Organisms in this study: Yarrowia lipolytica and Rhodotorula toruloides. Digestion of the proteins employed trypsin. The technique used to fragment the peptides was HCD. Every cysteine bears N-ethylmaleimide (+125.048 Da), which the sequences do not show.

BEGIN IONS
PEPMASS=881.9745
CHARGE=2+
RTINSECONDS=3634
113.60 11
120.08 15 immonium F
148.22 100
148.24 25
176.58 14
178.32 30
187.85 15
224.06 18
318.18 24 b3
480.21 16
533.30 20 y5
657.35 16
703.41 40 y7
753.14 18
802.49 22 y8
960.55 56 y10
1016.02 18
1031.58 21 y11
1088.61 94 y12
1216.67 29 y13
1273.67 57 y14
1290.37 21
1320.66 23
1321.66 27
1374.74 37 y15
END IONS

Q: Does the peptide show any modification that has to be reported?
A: The answer is no.

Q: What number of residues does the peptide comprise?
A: Number of residues: 19.

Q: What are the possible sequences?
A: {"AVFATGQGASAVGLTASVR": 0.99}

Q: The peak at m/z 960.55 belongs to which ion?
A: Ion y10 is the peak at m/z 960.55: the last 10 residues (SAVGLTASVR), charge 1+.

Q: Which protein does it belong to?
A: DNA replication licensing factor MCM2 (RHTO0S_01e04830g, A0A061ALR4, Rhodotorula toruloides), residues 555 to 573 (shared; other genes: 2).

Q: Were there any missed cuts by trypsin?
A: Missed sites: 0.

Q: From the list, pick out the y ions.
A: y5, y7, y8, y10, y11, y12, y13, y14 and y15.